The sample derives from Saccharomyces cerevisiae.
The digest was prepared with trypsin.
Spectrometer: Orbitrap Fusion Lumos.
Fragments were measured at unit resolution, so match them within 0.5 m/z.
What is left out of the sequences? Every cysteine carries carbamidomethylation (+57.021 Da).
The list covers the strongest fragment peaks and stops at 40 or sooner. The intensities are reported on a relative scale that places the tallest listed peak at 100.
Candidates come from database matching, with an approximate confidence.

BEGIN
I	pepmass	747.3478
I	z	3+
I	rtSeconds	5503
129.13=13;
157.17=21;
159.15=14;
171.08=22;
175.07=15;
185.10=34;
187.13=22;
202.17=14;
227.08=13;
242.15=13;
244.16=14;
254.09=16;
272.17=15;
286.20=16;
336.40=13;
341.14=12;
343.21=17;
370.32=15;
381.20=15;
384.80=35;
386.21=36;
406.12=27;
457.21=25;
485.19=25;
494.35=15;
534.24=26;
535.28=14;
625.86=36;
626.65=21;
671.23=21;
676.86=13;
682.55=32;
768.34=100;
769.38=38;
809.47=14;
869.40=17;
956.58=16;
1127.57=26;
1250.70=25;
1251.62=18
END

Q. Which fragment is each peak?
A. 157.17 a2 or y1-H2O | 175.07 y1 | 185.10 b2 | 244.16 a3 or y2-H2O | 254.09 b3-H2O | 272.17 b3 | 336.40 y6++ or b7++ | 384.80 y7++ | 386.21 b4 | 406.12 y4 | 457.21 a5 | 485.19 b5 | 534.24 y5 | 671.23 y6 or b7 | 768.34 y7 | 769.38 y7 isotope | 869.40 y8 | 956.58 y9 | 1127.57 y11

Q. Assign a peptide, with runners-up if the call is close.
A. PSSNVSVVNNDGNSTPHQSGSR
Confidence: 90%
Competing matches: none in contention

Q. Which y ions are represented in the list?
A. y1, y4, y5, y7, y8, y9 and y11.

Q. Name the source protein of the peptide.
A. Protein EAP1 (EAP1, P36041), residues 358 to 379.

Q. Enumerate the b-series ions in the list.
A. b2, b3, b4 and b5.

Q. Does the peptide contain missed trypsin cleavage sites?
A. No missed cleavages.